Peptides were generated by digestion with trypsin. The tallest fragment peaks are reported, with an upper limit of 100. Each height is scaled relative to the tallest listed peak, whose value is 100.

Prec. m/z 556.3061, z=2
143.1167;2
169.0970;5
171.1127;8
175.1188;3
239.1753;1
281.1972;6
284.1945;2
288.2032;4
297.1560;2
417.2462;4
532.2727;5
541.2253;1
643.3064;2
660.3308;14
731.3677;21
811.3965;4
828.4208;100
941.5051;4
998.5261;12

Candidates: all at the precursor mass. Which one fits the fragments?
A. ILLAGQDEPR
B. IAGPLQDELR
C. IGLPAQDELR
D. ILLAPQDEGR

C, that is, IGLPAQDELR. Matches among the b and y ions: 2 for A, 6 for B, 11 for C and 2 for D.

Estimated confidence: firm, 99%
Assigned peaks:
- y7, 828.4208
- y6, 731.3677
- y5, 660.3308
- y9, 998.5261
- b2, 171.1127
- y4, 532.2727
- internal PA, 169.0970
- y2, 288.2032
- y7-NH3, 811.3965
- y8, 941.5051
- y3, 417.2462
- y1, 175.1188
- y5-NH3, 643.3064
- internal PAQ, 297.1560
- a2, 143.1167
- b3, 284.1945
- internal PAQDE, 541.2253